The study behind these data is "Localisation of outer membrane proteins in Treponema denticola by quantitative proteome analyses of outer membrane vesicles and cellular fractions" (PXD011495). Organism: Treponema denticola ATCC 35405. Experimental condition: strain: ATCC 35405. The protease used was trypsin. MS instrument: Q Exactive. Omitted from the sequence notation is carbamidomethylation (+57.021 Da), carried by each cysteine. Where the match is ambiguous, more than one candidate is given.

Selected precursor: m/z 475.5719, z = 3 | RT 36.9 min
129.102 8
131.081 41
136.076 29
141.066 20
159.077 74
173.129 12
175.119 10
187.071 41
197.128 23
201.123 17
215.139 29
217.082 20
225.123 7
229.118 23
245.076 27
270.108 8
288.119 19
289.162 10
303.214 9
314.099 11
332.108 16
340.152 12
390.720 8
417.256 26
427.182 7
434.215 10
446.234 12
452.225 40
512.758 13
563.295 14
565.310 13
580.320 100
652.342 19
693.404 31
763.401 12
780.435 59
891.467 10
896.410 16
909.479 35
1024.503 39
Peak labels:
| m/z | ion |
|---|---|
| 303.21 | y2 |
| 417.26 | y3 |
| 580.32 | y4 |
| 693.40 | y5 |
| 780.44 | y6 |
| 390.72 | y6++ |
| 909.48 | y7 |
| 1024.50 | y8 |
| 512.76 | y8++ |
| 159.08 | b2 |
| 288.12 | b3 |
| 129.10 | y1-H2O |
| 563.30 | y4-NH3 |
| 891.47 | y7-H2O |
| 446.23 | y7-H2O++ |
| 141.07 | b2-H2O |
| 270.11 | b3-H2O |
| 131.08 | a2 |
| 173.13 | int. SI-CO |
| 187.07 | int. GE |
| 201.12 | int. SI |
| 217.08 | int. ES |
| 229.12 | int. LD |
| 245.08 | int. DE |
| 314.10 | int. DES-H2O |
| 332.11 | int. DES |
| 434.22 | int. YNR |
| 136.08 | imm Y |
Peptide matches:
1) TGELDESIYNRK: 99%
Modifications: none
Formula: C60H97N17O23
Monoisotopic mass: 1423.6943 Da
Precursor error: -0.3 ppm
Intensity explained: 79%
Bond coverage: 9 of 11
Source protein: Sodium/dicarboxylate symporter family protein (TDE_0130, Q73RF9)
Organism: Treponema denticola